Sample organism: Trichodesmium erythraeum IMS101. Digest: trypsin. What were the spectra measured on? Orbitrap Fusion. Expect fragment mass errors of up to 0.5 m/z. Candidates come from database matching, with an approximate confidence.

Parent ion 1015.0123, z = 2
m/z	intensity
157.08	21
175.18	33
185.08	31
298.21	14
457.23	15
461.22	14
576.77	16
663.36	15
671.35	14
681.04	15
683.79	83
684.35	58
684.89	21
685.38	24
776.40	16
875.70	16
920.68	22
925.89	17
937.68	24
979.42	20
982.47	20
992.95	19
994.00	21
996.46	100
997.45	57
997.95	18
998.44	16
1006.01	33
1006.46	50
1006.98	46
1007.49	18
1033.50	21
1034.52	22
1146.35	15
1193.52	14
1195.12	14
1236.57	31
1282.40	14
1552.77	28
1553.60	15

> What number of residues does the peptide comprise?
A total of 18 residues.

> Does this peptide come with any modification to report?
No, none.

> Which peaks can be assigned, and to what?
y_1 175.18
y_5 671.35
y_9 996.46
y_10++ 576.77
y_12++ 683.79
b_2 185.08
b_3 298.21
b_4 461.22
b_6 663.36
b_7 776.40
b_9 1033.50
y_11-NH3 1236.57
a_2 or y_1-H2O 157.08
y_9-NH3 or y_17++ 979.42
p-H2O++ 1006.46
p-NH3++ 1006.98
y_9 isotope 997.45

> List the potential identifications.
#1 ALLYSDITRPGGNMYTTR (prob. 0.99)

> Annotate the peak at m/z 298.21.
At m/z 298.21 the ion is b_3, which denotes the first 3 residues (ALL), charge 1+.

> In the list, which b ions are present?
b2, b3, b4, b6, b7 and b9.

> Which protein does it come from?
Allophycocyanin, beta subunit (Tery_3649, Q10YG1), residues 59 to 76.